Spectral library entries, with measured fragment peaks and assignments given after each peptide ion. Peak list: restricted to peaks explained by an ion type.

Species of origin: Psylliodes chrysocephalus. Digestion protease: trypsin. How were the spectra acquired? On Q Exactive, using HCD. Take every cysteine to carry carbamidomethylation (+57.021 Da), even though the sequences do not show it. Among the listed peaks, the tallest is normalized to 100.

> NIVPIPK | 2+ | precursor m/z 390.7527
70.0658 15 immonium P
72.0814 17 immonium V
84.0815 5 immonium K-NH3
86.0970 69 immonium L/I
87.0559 7 a1
129.1024 10 y1-H2O
130.0861 5 y1-NH3
147.1129 11 y1
197.1277 5 VP internal
200.1394 100 a2
226.1549 9 y2-H2O
227.6551 7 y4++
228.1343 35 b2
244.1656 91 y2
327.2050 5 b3
454.3028 31 y4
553.3716 22 y5
Estimated probability: 85%